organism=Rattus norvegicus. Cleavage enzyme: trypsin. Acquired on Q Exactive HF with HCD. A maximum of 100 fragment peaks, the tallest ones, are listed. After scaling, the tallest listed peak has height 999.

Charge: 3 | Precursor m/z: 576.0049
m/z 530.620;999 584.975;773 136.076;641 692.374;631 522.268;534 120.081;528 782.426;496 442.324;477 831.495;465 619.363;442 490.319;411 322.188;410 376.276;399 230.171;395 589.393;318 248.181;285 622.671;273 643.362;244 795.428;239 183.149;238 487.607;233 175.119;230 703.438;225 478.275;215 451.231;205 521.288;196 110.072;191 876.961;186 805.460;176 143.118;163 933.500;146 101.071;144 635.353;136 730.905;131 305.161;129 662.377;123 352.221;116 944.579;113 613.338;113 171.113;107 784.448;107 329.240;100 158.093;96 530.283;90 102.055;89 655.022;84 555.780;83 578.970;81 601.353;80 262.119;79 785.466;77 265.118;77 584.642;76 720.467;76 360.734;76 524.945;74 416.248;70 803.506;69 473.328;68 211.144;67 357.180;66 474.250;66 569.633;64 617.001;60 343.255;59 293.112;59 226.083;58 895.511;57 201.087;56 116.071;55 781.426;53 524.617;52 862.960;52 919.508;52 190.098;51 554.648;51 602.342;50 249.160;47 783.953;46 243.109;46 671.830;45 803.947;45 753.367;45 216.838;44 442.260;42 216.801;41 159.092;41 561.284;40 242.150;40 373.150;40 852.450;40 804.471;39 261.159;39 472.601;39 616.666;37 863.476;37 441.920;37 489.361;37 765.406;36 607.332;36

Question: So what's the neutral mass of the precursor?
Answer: The m/z less the proton mass (1.00728), all multiplied by 3, is 1724.993 Da.

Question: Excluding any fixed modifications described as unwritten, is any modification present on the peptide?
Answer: Reportable modification: yes; a TMT 6/10/11-plex tag on the N-terminus and a TMT 6/10/11-plex tag on K10.

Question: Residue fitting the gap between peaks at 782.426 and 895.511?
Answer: They sit 113.085 apart, and that matches leucine or isoleucine (L/I) (residue mass 113.084).

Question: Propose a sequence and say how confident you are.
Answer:
* (tmt)-VLFNQLYENK(tmt) (confident)

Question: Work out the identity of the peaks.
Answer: 136.076 [imm Y], 120.081 [imm F], 782.426 [y4], 442.324 [b2], 831.495 [b5], 619.363 [y3], 490.319 [y2], 376.276 [y1], 230.171 [cleaved tag], 589.393 [b3], 703.438 [b4], 101.071 [imm Q], 944.579 [b6], 329.240 [b1], 102.055 [imm E], 601.353 [y3-H2O], 895.511 [y5], 602.342 [y3-NH3], 765.406 [y4-NH3]

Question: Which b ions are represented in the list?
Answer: b1, b2, b3, b4, b5 and b6.

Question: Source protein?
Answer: Dedicator of cyto-kinesis 1 (Dock1, A0ABK0LYE1), residues 775 to 784; it is shared, with other genes numbering 1.

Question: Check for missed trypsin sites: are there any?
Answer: None present.

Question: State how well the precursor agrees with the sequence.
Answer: Using the theoretical m/z of 576.0028, one obtains an error of +3.6 ppm.